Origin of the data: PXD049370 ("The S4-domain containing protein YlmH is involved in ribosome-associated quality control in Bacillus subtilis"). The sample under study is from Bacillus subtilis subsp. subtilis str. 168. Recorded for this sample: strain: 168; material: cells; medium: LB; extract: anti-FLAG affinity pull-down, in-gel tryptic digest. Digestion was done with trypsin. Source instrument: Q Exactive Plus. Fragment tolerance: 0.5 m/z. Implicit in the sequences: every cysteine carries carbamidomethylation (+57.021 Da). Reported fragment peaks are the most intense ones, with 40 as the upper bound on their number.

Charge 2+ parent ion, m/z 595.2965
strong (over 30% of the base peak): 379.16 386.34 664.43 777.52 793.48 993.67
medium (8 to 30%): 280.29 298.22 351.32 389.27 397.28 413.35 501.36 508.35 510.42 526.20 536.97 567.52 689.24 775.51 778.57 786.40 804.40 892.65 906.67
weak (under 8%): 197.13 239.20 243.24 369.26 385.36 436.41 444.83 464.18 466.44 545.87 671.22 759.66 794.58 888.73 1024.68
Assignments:
mz,ion
197.13,b2
280.29,b3-H2O
298.22,b3
379.16,b4-H2O
386.34,y3
397.28,b4
501.36,y4
508.35,b5-H2O
526.20,b5
664.43,y5
689.24,b6
775.51,y6-H2O
786.40,b7-H2O
793.48,y6
794.58,y6+i
804.40,b7
892.65,y7
993.67,y8
Best match: (+26)-VATVEYDPNR
Certainty: 80%
Not ruled out: something else (prob. 20%)
Observed mass: 1188.578 Da